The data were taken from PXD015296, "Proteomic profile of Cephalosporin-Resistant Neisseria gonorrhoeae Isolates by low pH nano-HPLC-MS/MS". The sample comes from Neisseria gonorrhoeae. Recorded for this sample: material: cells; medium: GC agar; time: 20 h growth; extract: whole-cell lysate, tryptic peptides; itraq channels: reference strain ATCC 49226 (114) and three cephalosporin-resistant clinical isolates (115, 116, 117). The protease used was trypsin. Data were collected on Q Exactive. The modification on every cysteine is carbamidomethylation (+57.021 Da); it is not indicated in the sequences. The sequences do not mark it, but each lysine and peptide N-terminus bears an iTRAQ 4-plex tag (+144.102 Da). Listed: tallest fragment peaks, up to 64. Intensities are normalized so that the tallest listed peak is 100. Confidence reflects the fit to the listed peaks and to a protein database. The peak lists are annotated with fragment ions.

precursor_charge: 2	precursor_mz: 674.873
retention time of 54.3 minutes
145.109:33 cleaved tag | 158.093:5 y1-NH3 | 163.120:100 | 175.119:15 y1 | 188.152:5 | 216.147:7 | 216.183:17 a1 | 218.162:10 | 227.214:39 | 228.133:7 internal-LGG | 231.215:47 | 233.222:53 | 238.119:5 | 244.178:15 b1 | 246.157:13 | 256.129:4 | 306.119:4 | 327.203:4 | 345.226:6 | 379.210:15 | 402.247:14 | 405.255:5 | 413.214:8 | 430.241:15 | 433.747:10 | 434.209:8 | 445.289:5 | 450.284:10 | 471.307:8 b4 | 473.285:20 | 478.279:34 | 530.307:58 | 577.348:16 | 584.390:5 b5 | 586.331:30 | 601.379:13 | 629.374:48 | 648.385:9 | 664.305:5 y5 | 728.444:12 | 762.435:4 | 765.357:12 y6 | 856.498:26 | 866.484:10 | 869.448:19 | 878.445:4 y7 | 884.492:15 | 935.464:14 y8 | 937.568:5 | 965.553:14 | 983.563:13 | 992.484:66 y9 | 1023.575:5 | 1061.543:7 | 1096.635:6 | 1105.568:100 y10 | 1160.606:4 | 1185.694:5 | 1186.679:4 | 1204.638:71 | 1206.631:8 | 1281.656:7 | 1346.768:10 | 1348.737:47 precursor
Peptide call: VLGGLTTEQMR
Probability correct: 0.99
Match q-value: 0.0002 | Order not fixed by the main ion series: T7-M10